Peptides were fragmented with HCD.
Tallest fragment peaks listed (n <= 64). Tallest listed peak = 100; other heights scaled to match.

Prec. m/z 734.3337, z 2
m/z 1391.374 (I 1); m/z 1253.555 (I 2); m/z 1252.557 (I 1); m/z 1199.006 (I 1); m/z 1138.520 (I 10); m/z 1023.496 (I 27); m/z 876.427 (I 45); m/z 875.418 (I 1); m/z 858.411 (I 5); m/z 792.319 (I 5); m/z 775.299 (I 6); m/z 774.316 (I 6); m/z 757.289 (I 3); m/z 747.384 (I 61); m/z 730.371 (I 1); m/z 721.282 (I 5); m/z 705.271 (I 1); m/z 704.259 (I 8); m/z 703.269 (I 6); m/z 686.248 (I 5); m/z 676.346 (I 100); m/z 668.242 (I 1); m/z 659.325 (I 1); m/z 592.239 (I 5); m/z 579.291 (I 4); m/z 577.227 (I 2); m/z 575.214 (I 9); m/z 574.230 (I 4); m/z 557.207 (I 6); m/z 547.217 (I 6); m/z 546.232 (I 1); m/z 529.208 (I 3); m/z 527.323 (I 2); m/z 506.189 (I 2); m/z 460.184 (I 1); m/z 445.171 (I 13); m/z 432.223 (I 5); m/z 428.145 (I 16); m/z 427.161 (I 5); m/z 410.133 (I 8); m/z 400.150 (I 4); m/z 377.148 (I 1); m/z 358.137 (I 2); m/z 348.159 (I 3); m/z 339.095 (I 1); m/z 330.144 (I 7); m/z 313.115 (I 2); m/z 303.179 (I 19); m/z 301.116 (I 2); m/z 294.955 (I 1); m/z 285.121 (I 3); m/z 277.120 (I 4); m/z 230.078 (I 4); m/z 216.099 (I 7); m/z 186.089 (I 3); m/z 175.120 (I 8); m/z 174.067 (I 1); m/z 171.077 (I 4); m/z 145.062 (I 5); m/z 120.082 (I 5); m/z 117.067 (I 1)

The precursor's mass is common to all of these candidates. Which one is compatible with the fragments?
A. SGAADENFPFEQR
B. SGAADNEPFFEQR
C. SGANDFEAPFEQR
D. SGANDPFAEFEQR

SGANDFEAPFEQR, candidate C. The counts of b and y ions that match are 9 for A, 7 for B, 17 for C and 11 for D.

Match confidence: 99%
Labelled peaks:
- 175.12: y1
- 303.18: y2
- 432.22: y3
- 579.29: y4
- 676.35: y5
- 747.38: y6
- 876.43: y7
- 1023.50: y8
- 1138.52: y9
- 1252.56: y10
- 145.06: b2
- 216.10: b3
- 330.14: b4
- 445.17: b5
- 592.24: b6
- 721.28: b7
- 792.32: b8
- 659.33: y5-17
- 858.41: y7-18
- 313.12: b4-17
- 427.16: b5-18
- 428.15: b5-17
- 574.23: b6-18
- 575.21: b6-17
- 703.27: b7-18
- 704.26: b7-17
- 774.32: b8-18
- 775.30: b8-17
- 117.07: a2
- 186.09: internal AN
- 230.08: internal ND
- 277.12: internal FE
- 301.12: internal AND
- 348.16: internal FEA
- 358.14: internal GAND
- 377.15: internal NDF
- 506.19: internal NDFE
- 120.08: immonium F
- 1253.56: y10 isotope